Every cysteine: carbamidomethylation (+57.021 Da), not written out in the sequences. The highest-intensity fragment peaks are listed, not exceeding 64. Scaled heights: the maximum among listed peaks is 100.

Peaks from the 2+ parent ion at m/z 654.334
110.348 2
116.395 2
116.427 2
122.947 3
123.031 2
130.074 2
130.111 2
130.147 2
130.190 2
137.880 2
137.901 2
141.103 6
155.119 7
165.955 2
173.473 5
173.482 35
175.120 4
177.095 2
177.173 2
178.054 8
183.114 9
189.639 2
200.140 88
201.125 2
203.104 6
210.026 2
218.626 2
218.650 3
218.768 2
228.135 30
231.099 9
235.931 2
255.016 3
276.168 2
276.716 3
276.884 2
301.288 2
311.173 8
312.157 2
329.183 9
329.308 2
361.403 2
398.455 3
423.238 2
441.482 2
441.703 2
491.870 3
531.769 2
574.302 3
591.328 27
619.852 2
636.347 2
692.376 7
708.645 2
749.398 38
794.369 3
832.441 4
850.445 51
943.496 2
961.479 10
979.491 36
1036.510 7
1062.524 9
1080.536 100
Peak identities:
175.120  y1
200.140  a2
203.104  internal TE-CO
228.135  b2
231.099  internal TE
276.168  y2
311.173  b3-H2O
312.157  b3-NH3
329.183  b3
423.238  y3
531.769  y10-H2O²⁺
574.302  y5-NH3
591.328  y5
692.376  y6
749.398  y7
832.441  y8-H2O
850.445  y8
961.479  y9-H2O
979.491  y9
1062.524  y10-H2O
1080.536  y10
Proposed sequence: NITETGTPAFTR [firm]
Matched intensity: 74%
Bond coverage: 9 of 11
Source protein: Methyl-accepting chemotaxis protein, putative (DVU_2309, Q729P1)
Location: 238-249
Organism: Nitratidesulfovibrio vulgaris
Stretches of unproven order: N1-I2, P8-A9

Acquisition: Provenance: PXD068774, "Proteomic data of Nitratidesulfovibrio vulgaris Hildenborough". Material from Nitratidesulfovibrio vulgaris str. Hildenborough was analysed. Conditions of this sample: strain: Hildenborough DSM 644; material: whole cell pellet; treatment: no sulfamethoxazole; dose: 0 µM; medium: hydrogen, acetate, sulfate; time: day 31, late stationary phase; extract: tryptic digest of crude extract. The digest was prepared with trypsin. Fragmentation was carried out by HCD, with Orbitrap Fusion as the instrument.